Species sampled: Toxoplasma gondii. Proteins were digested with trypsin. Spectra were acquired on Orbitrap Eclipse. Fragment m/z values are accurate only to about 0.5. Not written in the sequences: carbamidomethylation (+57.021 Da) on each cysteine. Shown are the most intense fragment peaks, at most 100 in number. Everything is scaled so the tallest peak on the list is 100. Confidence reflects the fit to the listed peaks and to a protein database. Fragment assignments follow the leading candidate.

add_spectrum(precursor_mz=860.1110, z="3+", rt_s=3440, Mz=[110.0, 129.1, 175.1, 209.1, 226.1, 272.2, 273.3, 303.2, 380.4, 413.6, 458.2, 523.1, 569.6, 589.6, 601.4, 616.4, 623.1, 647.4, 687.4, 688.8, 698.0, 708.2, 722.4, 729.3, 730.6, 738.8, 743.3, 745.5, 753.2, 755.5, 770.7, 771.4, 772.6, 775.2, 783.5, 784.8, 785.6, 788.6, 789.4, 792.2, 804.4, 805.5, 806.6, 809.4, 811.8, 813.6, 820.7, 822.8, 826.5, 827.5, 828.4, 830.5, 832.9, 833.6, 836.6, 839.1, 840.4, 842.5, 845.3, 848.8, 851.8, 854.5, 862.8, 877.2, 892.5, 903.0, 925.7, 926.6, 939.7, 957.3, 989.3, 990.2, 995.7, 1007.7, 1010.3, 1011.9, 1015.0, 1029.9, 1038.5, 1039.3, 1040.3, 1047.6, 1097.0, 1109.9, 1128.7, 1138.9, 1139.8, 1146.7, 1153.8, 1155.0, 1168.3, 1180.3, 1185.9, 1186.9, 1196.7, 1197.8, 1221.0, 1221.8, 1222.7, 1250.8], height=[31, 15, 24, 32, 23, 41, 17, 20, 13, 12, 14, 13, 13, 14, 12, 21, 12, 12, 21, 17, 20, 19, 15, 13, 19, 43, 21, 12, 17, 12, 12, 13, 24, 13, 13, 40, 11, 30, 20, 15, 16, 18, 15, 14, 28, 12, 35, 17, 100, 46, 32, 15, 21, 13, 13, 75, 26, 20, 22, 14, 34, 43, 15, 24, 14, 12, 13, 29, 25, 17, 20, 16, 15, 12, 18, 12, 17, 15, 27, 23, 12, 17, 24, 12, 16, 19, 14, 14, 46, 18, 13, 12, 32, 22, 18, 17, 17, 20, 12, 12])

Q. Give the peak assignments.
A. y1 175.1; y2 303.2; y5 616.4; y7 826.5; y8 939.7; y19++ 1128.7; y20++ 1185.9; b2 209.1; b5 601.4; b11++ 647.4; b13++ 784.8; b14++ 820.7; b15++ 877.2; b16++ 925.7; y6 or a6 729.3; b20++ or y10 1138.9; immonium H 110.0; y7 iso1 827.5

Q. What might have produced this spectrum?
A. HANYDRPTPIQM[+15.9949]QAIPIALEQR
Confidence: high